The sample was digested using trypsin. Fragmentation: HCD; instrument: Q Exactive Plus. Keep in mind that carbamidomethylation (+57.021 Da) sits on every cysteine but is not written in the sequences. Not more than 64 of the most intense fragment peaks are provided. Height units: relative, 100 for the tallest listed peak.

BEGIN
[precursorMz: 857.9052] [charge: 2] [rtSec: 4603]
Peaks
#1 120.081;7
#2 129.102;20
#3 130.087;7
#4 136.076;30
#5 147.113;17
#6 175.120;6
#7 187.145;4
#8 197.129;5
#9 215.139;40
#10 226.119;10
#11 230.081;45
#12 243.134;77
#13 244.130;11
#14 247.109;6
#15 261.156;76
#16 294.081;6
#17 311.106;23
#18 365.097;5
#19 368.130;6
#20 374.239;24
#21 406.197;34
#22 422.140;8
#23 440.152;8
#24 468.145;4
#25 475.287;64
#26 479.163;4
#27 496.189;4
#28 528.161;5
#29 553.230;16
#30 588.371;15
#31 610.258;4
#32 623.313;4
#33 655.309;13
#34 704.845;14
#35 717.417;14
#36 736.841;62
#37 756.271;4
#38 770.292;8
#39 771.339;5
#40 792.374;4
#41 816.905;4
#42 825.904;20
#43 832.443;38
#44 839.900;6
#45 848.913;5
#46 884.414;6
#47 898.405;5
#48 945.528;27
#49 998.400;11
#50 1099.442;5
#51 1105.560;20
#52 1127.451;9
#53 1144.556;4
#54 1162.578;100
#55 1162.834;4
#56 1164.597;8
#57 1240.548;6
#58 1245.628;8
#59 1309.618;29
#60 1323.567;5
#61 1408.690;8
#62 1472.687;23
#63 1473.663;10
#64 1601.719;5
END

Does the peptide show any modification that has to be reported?
Yes (oxidation on M4).

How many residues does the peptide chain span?
Length: 14 residues.

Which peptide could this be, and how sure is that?
IEYM[+15.9949]GCIDEITINK
Posterior probability: 99%
Alternatives: none found

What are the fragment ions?
129.102 = y1-H2O, 130.087 = y1-NH3, 136.076 = immonium Y, 147.113 = y1, 215.139 = a2, 243.134 = b2, 244.130 = y2-NH3, 261.156 = y2, 311.106 = internal-YM[+15.9949], 365.097 = internal-M[+15.9949]GC, 368.130 = internal-YM[+15.9949]G, 374.239 = y3, 406.197 = b3, 422.140 = internal-EYM[+15.9949]-H2O, 440.152 = internal-EYM[+15.9949], 475.287 = y4, 528.161 = internal-YM[+15.9949]GC, 553.230 = b4, 588.371 = y5, 610.258 = b5, 623.313 = y11-CH4SO^2, 655.309 = y11^2, 704.845 = y12-CH4SO^2, 717.417 = y6, 736.841 = y12^2, 770.292 = b6, 825.904 = precursor-CH4SO^2, 832.443 = y7, 945.528 = y8, 998.400 = b8, 1099.442 = a9, 1105.560 = y9, 1127.451 = b9, 1144.556 = y10-H2O, 1162.578 = y10, 1309.618 = y11, 1323.567 = b11-H2O, 1472.687 = y12, 1601.719 = y13

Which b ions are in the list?
b2, b3, b4, b5, b6, b8 and b9.

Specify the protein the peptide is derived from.
Uncharacterized protein (WBGene00104946, A0A8R1YFW3, Pristionchus pacificus), residues 3457 to 3470.

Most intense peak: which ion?
At m/z 1162.578: y10, corresponding to the last 10 residues (GCIDEITINK), charge 1+.

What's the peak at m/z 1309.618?
The peak at m/z 1309.618 comes from y11, that is, the last 11 residues (MGCIDEITINK), charge 1+.